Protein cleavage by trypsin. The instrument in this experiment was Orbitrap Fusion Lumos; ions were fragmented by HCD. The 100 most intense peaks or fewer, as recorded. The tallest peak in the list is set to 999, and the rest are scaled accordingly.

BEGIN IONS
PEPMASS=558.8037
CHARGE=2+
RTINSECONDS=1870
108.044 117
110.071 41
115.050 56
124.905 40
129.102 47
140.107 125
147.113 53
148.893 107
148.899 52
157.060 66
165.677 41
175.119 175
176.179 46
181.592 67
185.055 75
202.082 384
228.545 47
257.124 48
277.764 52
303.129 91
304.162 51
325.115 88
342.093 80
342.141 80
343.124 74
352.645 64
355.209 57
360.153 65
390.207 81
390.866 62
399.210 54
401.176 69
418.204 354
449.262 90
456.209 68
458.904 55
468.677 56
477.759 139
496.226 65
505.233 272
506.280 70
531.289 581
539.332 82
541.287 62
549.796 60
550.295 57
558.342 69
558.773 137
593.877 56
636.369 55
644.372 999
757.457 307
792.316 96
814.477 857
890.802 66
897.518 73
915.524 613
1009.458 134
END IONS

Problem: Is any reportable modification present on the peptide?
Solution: No reportable modification.

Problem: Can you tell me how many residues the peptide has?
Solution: It has 10 residues.

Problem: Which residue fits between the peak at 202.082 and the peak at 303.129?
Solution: Difference 101.047, in line with threonine (T) (residue mass 101.048).

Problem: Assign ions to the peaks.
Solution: 175.119 (y1 +R), 304.162 (y2 +E), 418.204 (y3 +N), 531.289 (y4 +I), 644.372 (y5 +L), 757.457 (y6 +L), 814.477 (y7 +G), 915.524 (y8 +T), 202.082 (b2 +SN), 303.129 (b3 +T), 360.153 (b4 +G), 401.176 (y3-NH3), 897.518 (y8-H2O), 449.262 (y8-H2O 2+), 506.280 (y9-H2O 2+), 185.055 (b2-NH3), 342.141 (b4-H2O), 343.124 (b4-NH3), 456.209 (b5-NH3), 549.796 (precursor-H2O 2+), 550.295 (precursor-H2O 2+ isotope)

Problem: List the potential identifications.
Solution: SNTGLLINER
Estimated confidence: almost certain

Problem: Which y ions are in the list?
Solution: y1, y2, y3, y4, y5, y6, y7 and y8.